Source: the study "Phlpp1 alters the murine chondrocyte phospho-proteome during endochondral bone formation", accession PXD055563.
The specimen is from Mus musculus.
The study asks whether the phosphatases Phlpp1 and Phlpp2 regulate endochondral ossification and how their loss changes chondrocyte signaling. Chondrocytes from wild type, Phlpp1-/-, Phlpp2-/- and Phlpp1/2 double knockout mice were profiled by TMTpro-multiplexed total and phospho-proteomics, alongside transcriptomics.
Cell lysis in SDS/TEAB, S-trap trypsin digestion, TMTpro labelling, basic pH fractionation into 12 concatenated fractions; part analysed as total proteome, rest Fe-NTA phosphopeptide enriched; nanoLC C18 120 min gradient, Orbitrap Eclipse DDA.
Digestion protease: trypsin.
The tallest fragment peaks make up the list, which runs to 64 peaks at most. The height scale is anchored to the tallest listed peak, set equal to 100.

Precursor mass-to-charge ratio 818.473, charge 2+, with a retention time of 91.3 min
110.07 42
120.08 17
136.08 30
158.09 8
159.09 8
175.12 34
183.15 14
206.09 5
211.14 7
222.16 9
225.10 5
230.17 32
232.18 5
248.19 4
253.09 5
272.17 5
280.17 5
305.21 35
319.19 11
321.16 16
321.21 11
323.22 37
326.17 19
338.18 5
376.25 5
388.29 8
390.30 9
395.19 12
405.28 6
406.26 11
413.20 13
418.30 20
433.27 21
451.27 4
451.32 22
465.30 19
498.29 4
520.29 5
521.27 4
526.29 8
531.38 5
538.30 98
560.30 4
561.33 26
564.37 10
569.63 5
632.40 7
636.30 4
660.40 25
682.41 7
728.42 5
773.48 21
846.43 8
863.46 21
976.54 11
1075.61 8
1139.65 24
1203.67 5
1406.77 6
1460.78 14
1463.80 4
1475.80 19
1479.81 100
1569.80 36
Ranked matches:
1. (tmtpro)-QQVLPLDSIYR (firm)
Modified residues: a TMTpro tag on the N-terminus; Formula: C68[13C]7H123N17[15N]2O21; Theoretical neutral mass: 1634.9316 Da; Intensity explained: 44%; Bonds covered: 8 of 10; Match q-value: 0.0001; From protein: Structural maintenance of chromosomes flexible hinge domain-containing protein 1 (Smchd1, Q6P5D8); Location: 1772-1782; Taxon: Mus musculus; Measured neutral mass: 1634.931 Da; Residues the ladder does not order: P5-D7
Peaks accounted for:
538.30 y4
305.21 cleaved tag
175.12 y1
136.08 immonium Y
561.33 b2
660.40 b3
433.27 b1
863.46 y7
773.48 b4
326.17 int. PLD
321.16 y2-NH3
413.20 int. PLDS
976.54 y8
846.43 y7-NH3
1075.61 y9
158.09 y1-NH3
526.29 int. PLDSI
632.40 a3
405.28 a1
520.29 y4-H2O
1203.67 y10
338.18 y2
451.27 y3
521.27 y4-NH3
636.30 y5-NH3